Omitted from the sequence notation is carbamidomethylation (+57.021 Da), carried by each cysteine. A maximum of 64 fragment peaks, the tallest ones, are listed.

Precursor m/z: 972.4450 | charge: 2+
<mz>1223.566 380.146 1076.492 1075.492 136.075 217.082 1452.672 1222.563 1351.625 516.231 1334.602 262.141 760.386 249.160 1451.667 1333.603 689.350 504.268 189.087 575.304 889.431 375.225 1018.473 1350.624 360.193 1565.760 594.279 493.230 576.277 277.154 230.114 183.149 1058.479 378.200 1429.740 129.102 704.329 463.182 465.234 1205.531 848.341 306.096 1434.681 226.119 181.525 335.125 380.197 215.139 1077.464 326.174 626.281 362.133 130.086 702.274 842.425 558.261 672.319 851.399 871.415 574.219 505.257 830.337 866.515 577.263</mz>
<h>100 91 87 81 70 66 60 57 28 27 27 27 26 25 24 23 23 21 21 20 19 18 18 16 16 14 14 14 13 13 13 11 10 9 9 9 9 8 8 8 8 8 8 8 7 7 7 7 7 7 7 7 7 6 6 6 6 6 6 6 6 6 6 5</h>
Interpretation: SEYLTQFGEEANAEIDK (0.99)
PTMs: none | Elemental formula: C84H126N20O33 | Mass error: -2.1 ppm | Backbone bonds with an ion: 14 of 16 | Taxon: Pisum sativum | Measured neutral mass: 1942.875 Da
Interpreted peaks:
y1-H2O	129.102
y1-NH3	130.086
immonium Y	136.075
a2	189.087
int(LT)	215.139
b2	217.082
int(TQ)	230.114
int(YL-CO)	249.160
y2	262.141
int(YL)	277.154
b3-H2O	362.133
y3	375.225
b3	380.146
int(FGEE)	463.182
a4	465.234
b4	493.230
y4	504.268
y5	575.304
b5	594.279
y6-NH3	672.319
y6	689.350
b6-H2O	704.329
y7	760.386
b7-H2O	851.399
y8-H2O	871.415
y8	889.431
y9	1018.473
y10	1075.492
y10 isotope	1076.492
y11-NH3	1205.531
y11	1222.563
y12-NH3	1333.603
y12-NH3 isotope	1334.602
y12	1350.624
y13	1451.667

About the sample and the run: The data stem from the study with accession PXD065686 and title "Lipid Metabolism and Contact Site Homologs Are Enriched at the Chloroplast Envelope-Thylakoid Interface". Sample: Lathyrus oleraceus. The sample: material: chloroplast membrane fraction; extract: sucrose gradient membrane fraction, in-gel tryptic digest. The proteins had been digested by trypsin. The instrument used was Orbitrap Eclipse.